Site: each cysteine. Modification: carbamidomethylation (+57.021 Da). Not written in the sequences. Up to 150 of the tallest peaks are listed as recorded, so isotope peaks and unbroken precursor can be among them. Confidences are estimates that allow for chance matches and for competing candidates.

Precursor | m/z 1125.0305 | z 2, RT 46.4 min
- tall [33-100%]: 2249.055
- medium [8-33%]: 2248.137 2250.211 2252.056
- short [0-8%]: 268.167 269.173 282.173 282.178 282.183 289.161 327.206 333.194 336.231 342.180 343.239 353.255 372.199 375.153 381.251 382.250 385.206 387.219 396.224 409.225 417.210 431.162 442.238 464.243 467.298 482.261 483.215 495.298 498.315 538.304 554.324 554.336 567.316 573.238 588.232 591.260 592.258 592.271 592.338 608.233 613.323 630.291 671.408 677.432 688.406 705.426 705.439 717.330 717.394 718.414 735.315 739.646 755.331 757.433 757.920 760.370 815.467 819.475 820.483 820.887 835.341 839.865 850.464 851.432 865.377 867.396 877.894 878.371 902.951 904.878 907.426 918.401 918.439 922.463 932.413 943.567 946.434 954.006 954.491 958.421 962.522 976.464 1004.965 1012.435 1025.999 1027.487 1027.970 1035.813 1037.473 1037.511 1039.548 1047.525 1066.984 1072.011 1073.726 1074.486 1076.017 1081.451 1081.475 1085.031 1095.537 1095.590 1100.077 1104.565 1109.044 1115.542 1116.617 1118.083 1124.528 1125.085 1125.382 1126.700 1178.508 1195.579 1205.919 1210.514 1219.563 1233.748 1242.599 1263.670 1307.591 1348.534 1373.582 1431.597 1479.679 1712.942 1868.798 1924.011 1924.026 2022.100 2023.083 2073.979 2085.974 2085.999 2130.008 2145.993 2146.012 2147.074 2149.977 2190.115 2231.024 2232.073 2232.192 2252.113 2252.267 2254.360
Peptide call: VPAINPLNGYEYYYSTDNR
Reliability: 0.60
Annotation:
2249.055: p
2149.977: y18
495.298: b5
877.894: y14^2
755.331: y6
1868.798: y15
381.251: b4
918.401: y7
592.338: b6
1081.451: y8
705.426: b7
677.432: a7
592.271: y5
467.298: a5
353.255: a4
1373.582: y10
1210.514: y9
289.161: y2
268.167: b3
819.475: b8
382.250: b4 isotope
1039.548: b10
820.483: b8 isotope
688.406: b7-NH3
1066.984: y18-NH3^2
Looks chimeric with: QVVPNPTNQTDILIYPNPVK (2+), giving y6 717.394, y8 943.567, y17 1924.011, y18 2023.083

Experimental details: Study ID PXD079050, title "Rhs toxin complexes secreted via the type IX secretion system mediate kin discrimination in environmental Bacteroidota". The sample was taken from Chryseobacterium nematophagum. Recorded for this sample: material: culture supernatant (secreted proteins); genotype: wild type; time: overnight culture; extract: TCA precipitation. The digest was prepared with trypsin. The instrument used was timsTOF HT.